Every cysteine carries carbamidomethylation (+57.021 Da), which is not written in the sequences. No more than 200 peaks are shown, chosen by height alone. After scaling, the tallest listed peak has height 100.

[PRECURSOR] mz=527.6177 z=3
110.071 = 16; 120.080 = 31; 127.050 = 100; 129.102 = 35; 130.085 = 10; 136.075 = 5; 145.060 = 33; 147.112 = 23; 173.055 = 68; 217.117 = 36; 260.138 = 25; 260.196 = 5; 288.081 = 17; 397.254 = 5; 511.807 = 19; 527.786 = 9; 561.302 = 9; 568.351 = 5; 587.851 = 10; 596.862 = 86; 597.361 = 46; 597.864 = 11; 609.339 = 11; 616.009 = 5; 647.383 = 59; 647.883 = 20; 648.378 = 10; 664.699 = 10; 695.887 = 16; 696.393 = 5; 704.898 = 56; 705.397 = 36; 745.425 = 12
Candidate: GDDTGLQLLRDHLK - very strong
Calculated monoisotopic mass: 1579.8318 Da | Cleavages seen: 8 of 13 | Source protein: tRNA modification GTPase MnmE (mnmE, P0A175) | Precursor neutral mass: 1579.831 Da
Peak assignments:
110.07,imm H
129.10,y1-H2O
130.09,y1-NH3
145.06,a2
147.11,y1
173.06,b2
260.20,y2
288.08,b3
397.25,y3
511.81,y8^2+
568.35,y9^2+
587.85,y10-H2O^2+
596.86,y10^2+
597.36,y10^2+ M+1
597.86,y10^2+ M+2
647.38,y11^2+
647.88,y11^2+ M+1
695.89,y12-H2O^2+
696.39,y12-H2O^2+ M+1
704.90,y12^2+
705.40,y12^2+ M+1

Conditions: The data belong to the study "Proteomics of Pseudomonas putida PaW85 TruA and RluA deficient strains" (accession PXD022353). This one is from Pseudomonas putida KT2440. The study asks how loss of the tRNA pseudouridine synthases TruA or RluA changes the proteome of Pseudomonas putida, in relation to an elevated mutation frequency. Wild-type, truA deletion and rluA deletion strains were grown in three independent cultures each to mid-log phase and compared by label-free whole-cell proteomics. Recorded for this sample: strain: PaW85 (KT2440 isogenic); material: whole cells; genotype: truA deletion; medium: M9 glucose + casamino acids; time: mid-log phase. Digestion was done with trypsin. Instrument | LTQ Orbitrap XL.